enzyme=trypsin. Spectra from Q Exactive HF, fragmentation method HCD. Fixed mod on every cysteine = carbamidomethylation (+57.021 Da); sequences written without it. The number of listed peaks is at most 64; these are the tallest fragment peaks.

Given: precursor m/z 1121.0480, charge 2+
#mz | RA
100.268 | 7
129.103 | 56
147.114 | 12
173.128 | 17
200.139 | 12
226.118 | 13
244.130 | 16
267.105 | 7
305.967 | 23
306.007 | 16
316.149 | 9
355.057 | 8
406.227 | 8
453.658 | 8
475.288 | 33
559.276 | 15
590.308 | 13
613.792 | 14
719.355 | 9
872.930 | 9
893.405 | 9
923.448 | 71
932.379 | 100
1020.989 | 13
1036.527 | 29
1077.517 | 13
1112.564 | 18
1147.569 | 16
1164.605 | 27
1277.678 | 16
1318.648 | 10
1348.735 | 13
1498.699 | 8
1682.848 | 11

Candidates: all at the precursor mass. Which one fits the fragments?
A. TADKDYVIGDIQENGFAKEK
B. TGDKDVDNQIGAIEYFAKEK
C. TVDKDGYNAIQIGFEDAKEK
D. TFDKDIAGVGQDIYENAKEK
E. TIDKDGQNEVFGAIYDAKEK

C
Ion types: b and y; matched: 2 for A, 2 for B, 16 for C, 2 for D and 3 for E.

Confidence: 0.90
Peak assignments: 129.103 [y1-H2O] | 147.114 [y1] | 173.128 [a2] | 200.139 [int(AK)] | 244.130 [int(DK)] | 316.149 [b3] | 475.288 [y4] | 559.276 [b5] | 590.308 [y5] | 719.355 [y6] | 893.405 [b8] | 923.448 [y8] | 1020.989 [y18^2] | 1036.527 [y9] | 1077.517 [b10] | 1112.564 [precursor-NH3^2] | 1147.569 [y10-NH3] | 1164.605 [y10] | 1277.678 [y11] | 1318.648 [b12] | 1348.735 [y12] | 1682.848 [y15]